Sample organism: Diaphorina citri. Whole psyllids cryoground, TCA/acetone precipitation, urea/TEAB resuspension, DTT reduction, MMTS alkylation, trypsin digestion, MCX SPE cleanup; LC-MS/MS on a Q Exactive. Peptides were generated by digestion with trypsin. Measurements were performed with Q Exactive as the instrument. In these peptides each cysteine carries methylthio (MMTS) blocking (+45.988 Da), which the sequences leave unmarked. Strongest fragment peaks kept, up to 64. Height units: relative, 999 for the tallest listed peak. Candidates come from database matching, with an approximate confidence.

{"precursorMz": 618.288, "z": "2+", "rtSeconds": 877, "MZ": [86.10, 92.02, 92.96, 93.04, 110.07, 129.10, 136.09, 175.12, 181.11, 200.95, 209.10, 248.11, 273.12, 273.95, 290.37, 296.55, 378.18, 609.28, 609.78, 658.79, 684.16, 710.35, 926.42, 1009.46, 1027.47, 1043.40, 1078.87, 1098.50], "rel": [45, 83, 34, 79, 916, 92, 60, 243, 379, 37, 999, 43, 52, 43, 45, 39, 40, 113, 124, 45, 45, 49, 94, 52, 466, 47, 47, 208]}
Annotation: b2 = 209.10; imm. H = 110.07; y9 = 1027.47; a2 = 181.11; y1 = 175.12; y10 = 1098.50; precursor-NH3^2 = 609.78; precursor-H2O^2 = 609.28; y8 = 926.42; y9-H2O = 1009.46; y2-NH3 = 273.12; y6 = 710.35; imm. L/I = 86.10
Plausible peptides: {"HATSELSGYDR": "high"}
Cleavages seen: 5 of 10